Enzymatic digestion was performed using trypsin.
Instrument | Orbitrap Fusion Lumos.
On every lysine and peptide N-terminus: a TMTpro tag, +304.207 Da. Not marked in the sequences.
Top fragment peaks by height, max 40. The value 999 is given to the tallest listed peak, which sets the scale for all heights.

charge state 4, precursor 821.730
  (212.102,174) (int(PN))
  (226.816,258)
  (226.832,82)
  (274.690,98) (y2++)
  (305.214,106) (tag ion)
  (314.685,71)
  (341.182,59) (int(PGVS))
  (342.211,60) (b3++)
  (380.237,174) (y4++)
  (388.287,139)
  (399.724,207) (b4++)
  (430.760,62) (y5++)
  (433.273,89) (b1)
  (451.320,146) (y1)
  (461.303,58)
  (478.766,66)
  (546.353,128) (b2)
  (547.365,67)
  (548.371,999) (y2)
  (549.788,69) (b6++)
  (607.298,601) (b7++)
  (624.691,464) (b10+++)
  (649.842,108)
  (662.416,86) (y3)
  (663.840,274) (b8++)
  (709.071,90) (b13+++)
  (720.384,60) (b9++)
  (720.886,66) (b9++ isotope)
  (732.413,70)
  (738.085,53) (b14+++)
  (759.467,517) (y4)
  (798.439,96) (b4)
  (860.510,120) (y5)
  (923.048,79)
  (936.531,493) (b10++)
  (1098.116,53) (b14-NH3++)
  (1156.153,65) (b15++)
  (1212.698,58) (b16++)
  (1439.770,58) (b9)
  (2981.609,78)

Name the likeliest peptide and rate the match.
QIHDWNDLIKPGVSVITPNPK
Assignment confidence: 99%

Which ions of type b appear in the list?
b1, b2, b3, b4, b6, b7, b8, b9, b10, b13, b14, b15 and b16.

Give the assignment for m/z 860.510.
The peak at m/z 860.510 comes from y5, that is, the last 5 residues (TPNPK), charge 1+.